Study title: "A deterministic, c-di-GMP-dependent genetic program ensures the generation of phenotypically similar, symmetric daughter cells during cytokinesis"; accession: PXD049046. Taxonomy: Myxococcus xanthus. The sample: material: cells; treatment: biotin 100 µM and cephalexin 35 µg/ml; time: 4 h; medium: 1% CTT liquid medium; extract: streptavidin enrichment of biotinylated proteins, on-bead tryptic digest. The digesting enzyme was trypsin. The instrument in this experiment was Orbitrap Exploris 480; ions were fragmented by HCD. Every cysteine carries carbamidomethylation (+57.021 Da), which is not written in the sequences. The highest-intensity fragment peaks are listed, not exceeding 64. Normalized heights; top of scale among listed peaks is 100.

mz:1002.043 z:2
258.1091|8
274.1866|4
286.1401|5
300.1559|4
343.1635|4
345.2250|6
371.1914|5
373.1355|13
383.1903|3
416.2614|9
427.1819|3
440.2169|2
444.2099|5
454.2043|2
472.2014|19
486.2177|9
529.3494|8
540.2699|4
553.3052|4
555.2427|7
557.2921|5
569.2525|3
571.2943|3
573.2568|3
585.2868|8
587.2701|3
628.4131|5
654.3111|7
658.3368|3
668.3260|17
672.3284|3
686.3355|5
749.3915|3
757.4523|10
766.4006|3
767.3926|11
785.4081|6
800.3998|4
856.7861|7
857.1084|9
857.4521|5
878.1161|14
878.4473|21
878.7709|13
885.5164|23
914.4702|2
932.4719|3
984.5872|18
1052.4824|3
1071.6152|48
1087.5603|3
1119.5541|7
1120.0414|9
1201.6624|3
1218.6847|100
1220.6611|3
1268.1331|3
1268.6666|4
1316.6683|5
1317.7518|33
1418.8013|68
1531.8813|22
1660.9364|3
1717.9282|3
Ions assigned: 274.1866 y2; 345.2250 y3; 416.2614 y4; 529.3494 y5; 628.4131 y6; 757.4523 y7; 885.5164 y8; 984.5872 y9; 1071.6152 y10; 1218.6847 y11; 1317.7518 y12; 1418.8013 y13; 1531.8813 y14; 1660.9364 y15; 286.1401 b3; 343.1635 b4; 472.2014 b5; 585.2868 b6; 686.3355 b7; 785.4081 b8; 932.4719 b9; 1201.6624 y11-NH3; 668.3260 b7-H2O; 767.3926 b8-H2O; 914.4702 b9-H2O; 444.2099 a5; 557.2921 a6; 658.3368 a7; 258.1091 QE internal; 300.1559 GEI internal; 371.1914 AGEI internal; 373.1355 DAGE internal
Top candidate: VDAGEITVFSVQEVLAAVR
Match confidence: almost certain, 99%
Close rivals: n/a
Chemical formula: C89H147N23O29
Monoisotopic mass: 2002.0735 Da
Explained intensity: 74%
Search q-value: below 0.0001
Source protein: DNA gyrase subunit B (gyrB, Q1DFM8)
Residues: 720-738